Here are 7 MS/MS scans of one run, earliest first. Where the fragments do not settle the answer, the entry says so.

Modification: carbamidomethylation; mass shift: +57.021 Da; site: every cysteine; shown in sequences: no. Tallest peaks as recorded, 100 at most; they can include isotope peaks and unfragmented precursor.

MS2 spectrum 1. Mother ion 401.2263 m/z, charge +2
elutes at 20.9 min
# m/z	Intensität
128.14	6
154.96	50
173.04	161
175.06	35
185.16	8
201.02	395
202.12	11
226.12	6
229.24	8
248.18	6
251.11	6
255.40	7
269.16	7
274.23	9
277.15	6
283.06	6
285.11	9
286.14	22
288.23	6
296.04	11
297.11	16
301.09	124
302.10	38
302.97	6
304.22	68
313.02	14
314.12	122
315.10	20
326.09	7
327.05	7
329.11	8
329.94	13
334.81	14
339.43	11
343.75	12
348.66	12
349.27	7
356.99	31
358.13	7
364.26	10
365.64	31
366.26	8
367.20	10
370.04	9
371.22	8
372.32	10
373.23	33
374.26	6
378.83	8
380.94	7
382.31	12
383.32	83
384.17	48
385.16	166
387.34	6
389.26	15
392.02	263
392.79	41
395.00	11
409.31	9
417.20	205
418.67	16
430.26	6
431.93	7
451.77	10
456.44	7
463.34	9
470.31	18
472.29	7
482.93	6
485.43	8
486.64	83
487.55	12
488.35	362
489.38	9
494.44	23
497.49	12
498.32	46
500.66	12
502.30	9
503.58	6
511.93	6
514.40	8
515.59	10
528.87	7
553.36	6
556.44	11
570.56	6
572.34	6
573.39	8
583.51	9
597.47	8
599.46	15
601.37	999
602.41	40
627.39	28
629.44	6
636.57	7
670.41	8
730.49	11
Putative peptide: AELALQ(deam)R
Assignment confidence: firm
Chemical formula: C34H60N10O12 | Precursor error: -1.5 ppm | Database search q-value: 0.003 | Source protein: ATP synthase epsilon chain (atpC, P37812) | Location: 116-122 | Observed mass: 800.438 Da
Assigned peaks: 173.04 -> a2+, 175.06 -> y1+, 201.02 -> b2+, 301.09 -> y5++, 304.22 -> y2+, 314.12 -> b3+, 365.64 -> y6++, 385.16 -> b4+, 392.02 -> prec-H2O++, 417.20 -> y3+, 488.35 -> y4+, 489.38 -> y4+ isotope, 498.32 -> b5+, 601.37 -> y5+, 602.41 -> y5+ isotope, 627.39 -> b6+

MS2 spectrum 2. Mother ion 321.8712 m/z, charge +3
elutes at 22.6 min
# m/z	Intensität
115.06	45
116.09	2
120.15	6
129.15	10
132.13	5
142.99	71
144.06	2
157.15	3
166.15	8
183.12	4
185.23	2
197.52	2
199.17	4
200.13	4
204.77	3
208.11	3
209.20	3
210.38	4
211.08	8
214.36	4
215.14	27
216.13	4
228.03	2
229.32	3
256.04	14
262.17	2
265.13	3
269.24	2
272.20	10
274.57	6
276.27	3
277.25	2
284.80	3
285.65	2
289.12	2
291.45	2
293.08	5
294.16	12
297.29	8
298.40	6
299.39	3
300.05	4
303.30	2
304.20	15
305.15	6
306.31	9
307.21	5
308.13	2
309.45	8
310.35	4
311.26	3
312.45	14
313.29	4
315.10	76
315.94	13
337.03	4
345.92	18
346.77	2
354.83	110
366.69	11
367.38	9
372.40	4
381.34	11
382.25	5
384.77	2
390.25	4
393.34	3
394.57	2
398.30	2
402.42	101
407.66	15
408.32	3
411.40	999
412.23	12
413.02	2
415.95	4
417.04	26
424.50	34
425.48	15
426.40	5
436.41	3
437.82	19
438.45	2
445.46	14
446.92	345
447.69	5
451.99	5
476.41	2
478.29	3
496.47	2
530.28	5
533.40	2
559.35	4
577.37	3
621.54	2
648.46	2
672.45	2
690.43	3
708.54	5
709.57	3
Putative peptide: AALPTIKHL
Assignment confidence: firm
Chemical formula: C45H78N12O11 | Precursor error: +0.5 ppm | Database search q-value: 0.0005 | Source protein: Phosphoglycerate kinase (pgk, P40924) | Location: 39-47 | Observed mass: 962.592 Da
Assigned peaks: 115.06 -> a2+, 142.99 -> b2+, 354.83 -> y6++, 402.42 -> y7-H2O++, 411.40 -> y7++, 417.04 -> b8++, 446.92 -> y8++

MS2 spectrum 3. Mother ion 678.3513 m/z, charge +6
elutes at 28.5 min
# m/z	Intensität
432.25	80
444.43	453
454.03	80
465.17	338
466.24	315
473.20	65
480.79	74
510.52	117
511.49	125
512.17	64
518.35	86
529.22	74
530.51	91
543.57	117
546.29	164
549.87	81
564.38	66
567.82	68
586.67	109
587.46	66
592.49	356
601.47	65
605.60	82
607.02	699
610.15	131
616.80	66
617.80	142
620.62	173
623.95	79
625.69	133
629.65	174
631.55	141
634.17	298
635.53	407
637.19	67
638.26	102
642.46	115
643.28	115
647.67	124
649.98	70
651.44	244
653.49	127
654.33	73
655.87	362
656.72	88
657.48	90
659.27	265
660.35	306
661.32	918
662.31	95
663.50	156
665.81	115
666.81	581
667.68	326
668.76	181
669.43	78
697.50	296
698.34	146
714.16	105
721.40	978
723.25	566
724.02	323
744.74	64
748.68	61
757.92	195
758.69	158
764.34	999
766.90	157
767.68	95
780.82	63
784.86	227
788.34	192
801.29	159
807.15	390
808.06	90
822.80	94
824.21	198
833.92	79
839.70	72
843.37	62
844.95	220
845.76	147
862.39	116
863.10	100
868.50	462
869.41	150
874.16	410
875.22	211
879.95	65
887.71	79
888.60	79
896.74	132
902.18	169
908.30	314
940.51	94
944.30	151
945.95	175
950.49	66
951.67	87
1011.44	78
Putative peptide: unknown
Observed mass: 4064.064 Da

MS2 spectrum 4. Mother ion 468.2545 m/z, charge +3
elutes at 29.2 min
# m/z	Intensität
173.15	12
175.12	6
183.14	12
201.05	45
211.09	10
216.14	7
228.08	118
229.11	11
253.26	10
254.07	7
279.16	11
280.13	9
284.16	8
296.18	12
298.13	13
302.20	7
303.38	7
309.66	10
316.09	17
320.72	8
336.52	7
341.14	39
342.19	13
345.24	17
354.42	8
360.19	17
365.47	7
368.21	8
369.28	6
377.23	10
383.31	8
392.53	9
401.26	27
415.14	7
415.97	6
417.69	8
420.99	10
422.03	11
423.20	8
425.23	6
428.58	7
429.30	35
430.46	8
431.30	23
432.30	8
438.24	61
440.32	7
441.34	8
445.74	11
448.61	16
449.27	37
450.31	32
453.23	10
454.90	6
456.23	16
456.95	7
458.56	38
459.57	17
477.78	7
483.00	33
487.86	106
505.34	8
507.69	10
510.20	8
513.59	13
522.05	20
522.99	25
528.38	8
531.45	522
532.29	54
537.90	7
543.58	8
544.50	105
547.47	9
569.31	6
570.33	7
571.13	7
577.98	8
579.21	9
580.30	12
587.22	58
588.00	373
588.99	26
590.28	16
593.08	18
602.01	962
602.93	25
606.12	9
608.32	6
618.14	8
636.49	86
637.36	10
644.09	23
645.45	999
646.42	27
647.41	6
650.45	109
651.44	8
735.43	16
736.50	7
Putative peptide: IN(deam)IPYEKIANAR
Assignment confidence: fair
Next best: INIPYEKIANAR via the M+1 peak (speculative)
The extra dalton could be deamidation or an isotope peak.
Source protein: Ribosome maturation factor RimP (rimP, P32726) | Location: 140-151 | Observed mass: 1401.742 Da
Assigned peaks under the best match: 201.05 -> a2+, 228.08 -> y2-H2O+, 401.26 -> y7++, 431.30 -> y4+, 432.30 -> y4+ isotope, 483.00 -> y8++, 531.45 -> y9++, 544.50 -> y5+, 588.00 -> y10++, 636.49 -> y11-H2O++, 645.45 -> y11++

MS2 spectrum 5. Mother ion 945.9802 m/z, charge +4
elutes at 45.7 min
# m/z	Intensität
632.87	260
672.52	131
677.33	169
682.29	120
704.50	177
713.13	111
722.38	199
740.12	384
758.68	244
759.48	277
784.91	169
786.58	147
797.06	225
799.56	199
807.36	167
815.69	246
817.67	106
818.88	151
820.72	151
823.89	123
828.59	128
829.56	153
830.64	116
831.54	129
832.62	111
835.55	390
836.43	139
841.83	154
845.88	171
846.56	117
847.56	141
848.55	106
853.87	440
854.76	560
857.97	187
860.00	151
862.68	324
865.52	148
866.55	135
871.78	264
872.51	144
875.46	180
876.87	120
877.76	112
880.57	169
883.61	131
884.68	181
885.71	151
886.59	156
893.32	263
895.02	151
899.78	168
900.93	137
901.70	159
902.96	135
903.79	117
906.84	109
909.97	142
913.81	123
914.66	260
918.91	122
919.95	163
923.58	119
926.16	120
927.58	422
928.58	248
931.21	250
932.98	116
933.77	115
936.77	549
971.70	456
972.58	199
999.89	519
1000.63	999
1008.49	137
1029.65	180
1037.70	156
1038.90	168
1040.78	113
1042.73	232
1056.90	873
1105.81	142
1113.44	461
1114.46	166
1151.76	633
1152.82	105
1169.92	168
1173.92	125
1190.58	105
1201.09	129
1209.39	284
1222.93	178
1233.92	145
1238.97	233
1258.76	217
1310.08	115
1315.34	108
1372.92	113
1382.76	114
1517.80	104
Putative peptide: AASKNHQDVTVIVDPADYSPVLNQIKEEGSVSLQK via the M+1 peak
Assignment confidence: tentative
Next best: AASKN(deam)HQDVTVIVDPADYSPVLNQIKEEGSVSLQK (speculative)
The extra dalton could be deamidation or an isotope peak.
Observed mass: 3779.892 Da (M+1 peak)
Assigned peaks under the best match: 740.12 -> b14++, 847.56 -> y8+, 1151.76 -> y21++, 1209.39 -> y22++ or b23-H2O++, 1258.76 -> y23++, 1315.34 -> y24++

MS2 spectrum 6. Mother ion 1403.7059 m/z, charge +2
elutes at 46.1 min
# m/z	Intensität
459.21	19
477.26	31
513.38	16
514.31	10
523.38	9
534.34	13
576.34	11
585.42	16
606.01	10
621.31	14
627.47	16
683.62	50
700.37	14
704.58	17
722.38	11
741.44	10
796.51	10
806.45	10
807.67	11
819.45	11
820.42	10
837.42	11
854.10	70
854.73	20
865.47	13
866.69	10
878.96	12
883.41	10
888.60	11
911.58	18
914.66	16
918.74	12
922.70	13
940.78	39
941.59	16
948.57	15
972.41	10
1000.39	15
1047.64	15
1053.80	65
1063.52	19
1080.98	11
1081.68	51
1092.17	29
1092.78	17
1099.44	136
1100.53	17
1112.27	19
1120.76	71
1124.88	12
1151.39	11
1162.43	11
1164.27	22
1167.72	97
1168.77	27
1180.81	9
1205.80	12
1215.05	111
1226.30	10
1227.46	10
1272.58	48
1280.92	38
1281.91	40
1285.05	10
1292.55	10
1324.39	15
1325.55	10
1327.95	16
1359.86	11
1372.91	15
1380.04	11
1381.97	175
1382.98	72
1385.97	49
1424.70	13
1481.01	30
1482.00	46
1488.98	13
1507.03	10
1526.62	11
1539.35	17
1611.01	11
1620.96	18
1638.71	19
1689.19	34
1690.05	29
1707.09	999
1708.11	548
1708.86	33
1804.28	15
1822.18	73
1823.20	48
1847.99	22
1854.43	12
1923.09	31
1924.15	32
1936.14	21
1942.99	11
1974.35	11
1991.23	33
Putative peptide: VYDTSGPYTDPEVTINIQEGLKPLR via the M+1 peak
Assignment confidence: tentative
Next best: VYDTSGPYTDPEVTIN(deam)IQEGLKPLR (speculative); VYDTSGPYTDPEVTINIQ(deam)EGLKPLR (speculative)
Source protein: Phosphomethylpyrimidine synthase (thiC, P45740) | Location: 58-82 | Observed mass: 2805.397 Da (M+1 peak)
Assigned peaks under the best match: 683.62 -> y6+, 854.10 -> y15++, 940.78 -> y8+, 941.59 -> y8+ isotope, 1053.80 -> y9+, 1081.68 -> b10-H2O+, 1092.17 -> y19++, 1099.44 -> b10+, 1100.53 -> b10+ isotope, 1120.76 -> y20++, 1164.27 -> y21++, 1167.72 -> y10+, 1215.05 -> y22++, 1272.58 -> y23++, 1280.92 -> y11+, 1381.97 -> y12+, 1382.98 -> y12+ isotope, 1481.01 -> y13+, 1689.19 -> y15-H2O+, 1707.09 -> y15+, 1708.11 -> y15+ isotope, 1822.18 -> y16+, 1823.20 -> y16+ isotope, 1847.99 -> b17-H2O+, 1923.09 -> y17+, 1924.15 -> y17+ isotope

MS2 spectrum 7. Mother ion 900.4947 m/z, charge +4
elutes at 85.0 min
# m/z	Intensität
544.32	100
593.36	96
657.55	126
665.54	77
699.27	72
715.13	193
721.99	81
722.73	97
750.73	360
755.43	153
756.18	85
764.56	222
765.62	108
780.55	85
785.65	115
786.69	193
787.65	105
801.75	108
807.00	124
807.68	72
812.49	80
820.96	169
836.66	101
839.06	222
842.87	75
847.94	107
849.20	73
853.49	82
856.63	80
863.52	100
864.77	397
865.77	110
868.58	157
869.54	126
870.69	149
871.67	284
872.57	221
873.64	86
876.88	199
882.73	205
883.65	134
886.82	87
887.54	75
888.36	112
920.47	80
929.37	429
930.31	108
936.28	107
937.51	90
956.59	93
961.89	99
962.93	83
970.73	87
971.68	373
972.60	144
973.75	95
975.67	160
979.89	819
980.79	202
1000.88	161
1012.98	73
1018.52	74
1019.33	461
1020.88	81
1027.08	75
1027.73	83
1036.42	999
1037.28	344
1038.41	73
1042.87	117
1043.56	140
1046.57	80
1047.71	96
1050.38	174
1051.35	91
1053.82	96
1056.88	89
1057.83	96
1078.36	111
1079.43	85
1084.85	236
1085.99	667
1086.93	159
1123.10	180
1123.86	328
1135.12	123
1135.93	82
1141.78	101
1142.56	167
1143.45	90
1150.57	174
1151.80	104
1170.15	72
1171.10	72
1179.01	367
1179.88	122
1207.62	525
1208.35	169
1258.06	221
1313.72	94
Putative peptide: KAMLEDIAVLTGGEVITEDLGLDLKSTQIAQLGR via the M+1 peak
Assignment confidence: good
Chemical formula: C156H269N41O53S | Observed mass: 3597.950 Da (M+1 peak)
Assigned peaks: 544.32 -> y5+, 657.55 -> y6+, 665.54 -> y12++, 715.13 -> b14++, 750.73 -> y14++, 785.65 -> y7+, 864.77 -> y16++, 871.67 -> b17++, 886.82 -> y8+, 929.37 -> y17++, 936.28 -> b18++, 971.68 -> b9+, 972.60 -> b9+ isotope, 979.89 -> y18++, 1019.33 -> b29+++, 1036.42 -> y19++, 1050.38 -> b20++, 1085.99 -> y20++, 1150.57 -> y21++, 1179.01 -> y22++, 1207.62 -> y23++, 1258.06 -> y24++

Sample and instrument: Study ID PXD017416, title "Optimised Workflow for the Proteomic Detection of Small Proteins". This one is from Bacillus subtilis subsp. subtilis str. 168. It compares small protein enrichment on small-pore solid phase material, alternative proteases to trypsin (Lys-C, Arg-C, chymotrypsin) and a proteogenomic search database, and applies the protocol to cells grown under 14 conditions. Sample details: strain: 168 trp+; material: cells (intracellular proteins); extract: Arg-C digest; method: LTQ Orbitrap Elite, CID. The digesting enzyme was trypsin. Dissociation method: CID. MS2 resolution: low (0.5 m/z tolerance).